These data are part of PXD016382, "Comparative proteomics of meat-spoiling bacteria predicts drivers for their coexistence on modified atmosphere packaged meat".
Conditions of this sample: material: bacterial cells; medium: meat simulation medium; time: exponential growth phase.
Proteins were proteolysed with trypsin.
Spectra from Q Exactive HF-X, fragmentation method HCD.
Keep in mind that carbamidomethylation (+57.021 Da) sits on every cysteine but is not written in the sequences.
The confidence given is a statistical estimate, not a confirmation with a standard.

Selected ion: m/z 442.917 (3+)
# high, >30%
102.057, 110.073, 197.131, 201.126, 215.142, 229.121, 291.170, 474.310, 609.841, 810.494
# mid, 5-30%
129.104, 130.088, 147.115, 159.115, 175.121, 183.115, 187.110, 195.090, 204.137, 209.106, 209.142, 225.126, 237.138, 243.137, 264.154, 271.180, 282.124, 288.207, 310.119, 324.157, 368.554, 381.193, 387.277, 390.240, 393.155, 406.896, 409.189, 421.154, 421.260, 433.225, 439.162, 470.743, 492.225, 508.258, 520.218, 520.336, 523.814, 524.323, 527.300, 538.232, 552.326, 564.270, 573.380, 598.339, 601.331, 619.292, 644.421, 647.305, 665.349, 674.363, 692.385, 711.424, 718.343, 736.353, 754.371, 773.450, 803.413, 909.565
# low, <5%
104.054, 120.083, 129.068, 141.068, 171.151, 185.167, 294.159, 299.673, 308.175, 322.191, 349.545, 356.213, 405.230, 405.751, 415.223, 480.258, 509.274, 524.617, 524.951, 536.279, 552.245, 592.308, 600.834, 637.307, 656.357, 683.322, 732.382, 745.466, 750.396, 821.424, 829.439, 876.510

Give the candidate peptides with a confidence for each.
  ELAHMTAVSVLR	almost certain, 99%

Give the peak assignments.
* 175.121 = y1+ +R
* 288.207 = y2+ +L
* 387.277 = y3+ +V
* 474.310 = y4+ +S
* 573.380 = y5+ +V
* 644.421 = y6+ +A
* 745.466 = y7+ +T
* 876.510 = y8+ +M
* 243.137 = b2+ +EL
* 683.322 = b6+
* 754.371 = b7+ +A
* 470.743 = b9++ +VS
* 271.180 = y2-NH3+
* 225.126 = b2-H2O+
* 433.225 = b4-H2O+
* 564.270 = b5-H2O+
* 736.353 = b7-H2O+
* 102.057 = a1+
* 215.142 = a2+
* 322.191 = int. LAH
* 104.054 = imm M
* 110.073 = imm H